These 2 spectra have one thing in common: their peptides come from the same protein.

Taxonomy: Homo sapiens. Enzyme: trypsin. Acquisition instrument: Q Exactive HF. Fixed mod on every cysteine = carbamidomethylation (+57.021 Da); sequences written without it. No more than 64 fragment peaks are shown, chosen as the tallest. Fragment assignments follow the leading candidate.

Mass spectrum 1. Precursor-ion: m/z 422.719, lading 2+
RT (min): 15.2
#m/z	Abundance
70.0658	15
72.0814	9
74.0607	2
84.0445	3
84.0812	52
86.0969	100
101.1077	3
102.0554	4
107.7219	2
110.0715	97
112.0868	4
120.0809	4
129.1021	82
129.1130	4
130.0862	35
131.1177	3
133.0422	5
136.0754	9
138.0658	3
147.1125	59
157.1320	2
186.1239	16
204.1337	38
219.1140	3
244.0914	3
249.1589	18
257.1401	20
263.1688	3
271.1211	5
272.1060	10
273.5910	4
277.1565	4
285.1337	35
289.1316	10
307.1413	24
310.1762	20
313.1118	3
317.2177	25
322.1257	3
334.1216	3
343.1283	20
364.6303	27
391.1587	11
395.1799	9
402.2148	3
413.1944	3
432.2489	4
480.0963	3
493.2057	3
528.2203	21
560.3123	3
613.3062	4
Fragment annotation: {"y1": 147.1125, "y2": 204.1337, "y3": 317.2177, "y4": 432.2489, "y5": 560.3123, "b2": 285.1337, "b3": 413.1944, "b4": 528.2203, "y1-H2O": 129.1021, "y1-NH3": 130.0862, "y2-H2O": 186.1239, "b3-H2O": 395.1799, "a2": 257.1401, "int QN[Deamidated]": 244.0914, "int FQN[Deamidated]": 391.1587, "Q-NH3 immonium": 84.0445, "K-NH3 immonium": 84.0812, "L/I immonium": 86.0969, "K immonium": 101.1077, "H immonium": 110.0715, "F immonium": 120.0809}
Candidate: HFQN[Deamidated]LGK (near certain)

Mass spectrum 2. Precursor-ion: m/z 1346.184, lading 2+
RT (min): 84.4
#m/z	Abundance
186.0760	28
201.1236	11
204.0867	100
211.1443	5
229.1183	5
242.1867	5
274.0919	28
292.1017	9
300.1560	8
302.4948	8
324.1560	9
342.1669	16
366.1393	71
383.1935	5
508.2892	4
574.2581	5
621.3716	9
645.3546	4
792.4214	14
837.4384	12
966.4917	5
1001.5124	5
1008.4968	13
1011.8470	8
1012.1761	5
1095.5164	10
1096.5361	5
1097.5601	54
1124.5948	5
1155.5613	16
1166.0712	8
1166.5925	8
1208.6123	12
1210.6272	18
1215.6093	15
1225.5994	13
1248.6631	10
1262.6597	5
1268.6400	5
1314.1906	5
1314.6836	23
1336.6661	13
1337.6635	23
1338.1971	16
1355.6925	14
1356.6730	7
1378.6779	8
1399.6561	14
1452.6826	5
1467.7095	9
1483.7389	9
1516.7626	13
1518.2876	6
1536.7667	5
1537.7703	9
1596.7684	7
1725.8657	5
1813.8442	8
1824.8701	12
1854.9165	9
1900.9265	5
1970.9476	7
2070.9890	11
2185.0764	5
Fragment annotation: {"y6": 645.3546, "y7": 792.4214, "y9": 1008.4968, "y10": 1155.5613, "y11": 1268.6400, "y12": 1355.6925, "y13": 1483.7389, "y15": 1725.8657, "y16": 1854.9165, "y18": 2070.9890, "y21++": 1225.5994, "b2": 242.1867, "b4": 508.2892, "b5": 621.3716, "b7": 837.4384, "b8": 966.4917, "b9": 1095.5164, "b10": 1208.6123, "b11": 1336.6661, "b13": 1536.7667, "b20++": 1166.0712, "b21++": 1215.6093, "parent-NH3++": 1337.6635}
Candidate: LKHELTDEELQSLFTN[Deamidated]FANVVDK (near certain)

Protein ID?
Afamin (AFM, P43652).

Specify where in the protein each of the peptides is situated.
HFQNLGK (418-424), LKHELTDEELQSLFTNFANVVDK (557-579).

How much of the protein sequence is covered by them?
That is 30 of 599 residues, so 5%.